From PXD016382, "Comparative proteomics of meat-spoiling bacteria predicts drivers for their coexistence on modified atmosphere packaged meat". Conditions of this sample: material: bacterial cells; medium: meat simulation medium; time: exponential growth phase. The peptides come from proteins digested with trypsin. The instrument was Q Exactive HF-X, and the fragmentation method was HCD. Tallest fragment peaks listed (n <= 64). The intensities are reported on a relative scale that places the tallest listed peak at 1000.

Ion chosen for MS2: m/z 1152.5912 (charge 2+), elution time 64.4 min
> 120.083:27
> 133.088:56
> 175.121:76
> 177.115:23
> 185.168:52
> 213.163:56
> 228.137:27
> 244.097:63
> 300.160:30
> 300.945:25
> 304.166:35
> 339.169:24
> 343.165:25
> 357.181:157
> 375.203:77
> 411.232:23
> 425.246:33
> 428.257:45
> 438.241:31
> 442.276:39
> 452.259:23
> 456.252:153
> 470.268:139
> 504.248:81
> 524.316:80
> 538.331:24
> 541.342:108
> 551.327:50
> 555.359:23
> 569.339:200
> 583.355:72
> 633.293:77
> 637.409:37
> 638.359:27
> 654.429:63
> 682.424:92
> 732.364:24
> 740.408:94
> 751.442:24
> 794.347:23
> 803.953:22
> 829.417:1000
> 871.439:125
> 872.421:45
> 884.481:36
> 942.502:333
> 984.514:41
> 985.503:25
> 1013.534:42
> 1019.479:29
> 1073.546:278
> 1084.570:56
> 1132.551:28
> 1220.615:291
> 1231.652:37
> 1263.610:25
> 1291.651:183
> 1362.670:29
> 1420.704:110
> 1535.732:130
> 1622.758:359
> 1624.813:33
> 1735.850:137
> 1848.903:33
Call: VLGGELLSDEAFMLPVEEAER
Confidence: high
Elemental formula: C101H162N24O35S
Calculated monoisotopic mass: 2303.1355 Da
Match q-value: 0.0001
From protein: Ribosomal RNA small subunit methyltransferase G (rsmG, A0A1D2KFJ5)
Organism: Brochothrix thermosphacta
Observed mass: 2303.168 Da
Order taken from the database: V1-L2, G3-E5
Peak labels:
- 175.121: y1 +R
- 304.166: y2 +E
- 375.203: y3 +A
- 504.248: y4 +E
- 633.293: y5 +E
- 732.364: y6 +V
- 829.417: y7 +P
- 942.502: y8 +L
- 1073.546: y9 +M
- 1220.615: y10 +F
- 1291.651: y11 +A
- 1420.704: y12 +E
- 1535.732: y13 +D
- 1622.758: y14 +S
- 1735.850: y15 +L
- 213.163: b2 +VL
- 456.252: b5 +GGE
- 569.339: b6 +L
- 682.424: b7 +L
- 884.481: b9 +SD
- 1013.534: b10 +E
- 1084.570: b11 +A
- 1231.652: b12 +F
- 1362.670: b13 +M
- 438.241: b5-H2O
- 551.327: b6-H2O
- 751.442: b8-H2O
- 185.168: a2
- 428.257: a5
- 541.342: a6
- 654.429: a7
- 228.137: int LGG
- 244.097: int GGE
- 300.160: int GEL
- 357.181: int LGGE
- 120.083: F immonium